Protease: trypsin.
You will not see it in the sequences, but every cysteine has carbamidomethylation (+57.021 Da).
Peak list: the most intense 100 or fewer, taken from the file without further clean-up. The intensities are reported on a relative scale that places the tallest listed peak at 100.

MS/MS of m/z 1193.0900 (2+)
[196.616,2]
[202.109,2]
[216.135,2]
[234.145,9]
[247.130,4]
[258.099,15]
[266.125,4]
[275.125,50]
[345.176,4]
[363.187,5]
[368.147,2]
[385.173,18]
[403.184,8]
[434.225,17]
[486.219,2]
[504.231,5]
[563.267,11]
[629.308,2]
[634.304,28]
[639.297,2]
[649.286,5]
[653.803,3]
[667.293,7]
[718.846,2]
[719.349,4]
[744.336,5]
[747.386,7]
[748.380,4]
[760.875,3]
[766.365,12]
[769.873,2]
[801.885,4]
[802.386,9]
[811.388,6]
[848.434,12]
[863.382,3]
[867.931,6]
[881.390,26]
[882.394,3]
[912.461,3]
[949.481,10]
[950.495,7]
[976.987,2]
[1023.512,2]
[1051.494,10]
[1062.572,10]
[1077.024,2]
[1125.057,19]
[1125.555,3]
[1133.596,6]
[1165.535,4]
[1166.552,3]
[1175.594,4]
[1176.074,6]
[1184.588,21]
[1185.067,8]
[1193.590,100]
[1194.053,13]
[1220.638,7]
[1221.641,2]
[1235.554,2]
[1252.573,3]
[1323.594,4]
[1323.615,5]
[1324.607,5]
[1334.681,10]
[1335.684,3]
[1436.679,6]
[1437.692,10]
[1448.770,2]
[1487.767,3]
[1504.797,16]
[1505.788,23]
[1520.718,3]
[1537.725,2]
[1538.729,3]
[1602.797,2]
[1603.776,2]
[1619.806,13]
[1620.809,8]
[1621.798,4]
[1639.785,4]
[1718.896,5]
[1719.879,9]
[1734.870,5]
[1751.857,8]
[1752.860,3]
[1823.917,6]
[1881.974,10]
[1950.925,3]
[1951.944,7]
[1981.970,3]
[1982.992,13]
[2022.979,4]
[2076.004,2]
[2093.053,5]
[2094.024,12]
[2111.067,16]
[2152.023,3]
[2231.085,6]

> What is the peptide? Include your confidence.
#1 HHQTYVN[Deamidated]GLNSALTTIAEAESK: high

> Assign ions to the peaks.
y(2)+ (234.145) | y(3)+ (363.187) | y(4)+ (434.225) | y(5)+ (563.267) | y(6)+ (634.304) | y(7)+ (747.386) | y(8)+ (848.434) | y(9)+ (949.481) | y(10)+ (1062.572) | y(11)+ (1133.596) | y(12)+ (1220.638) | y(13)+ (1334.681) | y(15)+ (1504.797) | y(16)+ (1619.806) | y(17)+ (1718.896) | y(19)+ (1982.992) | y(20)+ (2111.067) | b(2)+ (275.125) | b(3)+ (403.184) | b(4)+ (504.231) | b(5)+ (667.293) | b(6)+ (766.365) | b(7)+ (881.390) | b(9)+ (1051.494) | b(10)+ (1165.535) | b(11)+ (1252.573) | b(12)+ (1323.615) | b(13)+ (1436.679) | b(13)++ (718.846) | b(14)+ (1537.725) | b(16)+ (1751.857) | b(18)+ (1951.944) | b(19)+ (2022.979) | b(20)+ (2152.023) | y(2)-H2O+ (216.135) | y(3)-H2O+ (345.176) | y(15)-NH3+ (1487.767) | y(16)-NH3+ (1602.797) | y(16)-NH3++ (801.885) | y(20)-H2O+ (2093.053) | y(20)-NH3+ (2094.024) | y(21)-NH3+ (2231.085) | b(3)-H2O+ (385.173) | b(4)-H2O+ (486.219) | b(5)-H2O+ (649.286) | b(7)-H2O+ (863.382) | b(11)-NH3+ (1235.554) | b(12)-NH3++ (653.803) | b(14)-NH3+ (1520.718) | b(15)-NH3++ (811.388) | b(16)-NH3+ (1734.870) | b(16)-NH3++ (867.931) | a(2)+ (247.130) | a(5)+ (639.297) | precursor-NH3++ (1184.588) | int HQ (266.125) | b(7)+ iso1 (882.394) | y(12)+ iso1 (1221.641) | b(12)+ iso1 (1324.607) | y(13)+ iso1 (1335.684) | b(13)+ iso1 (1437.692) | b(14)+ iso1 (1538.729) | y(16)+ iso1 (1620.809) | b(16)+ iso1 (1752.860)

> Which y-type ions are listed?
y2, y3, y4, y5, y6, y7, y8, y9, y10, y11, y12, y13, y15, y16, y17, y19 and y20.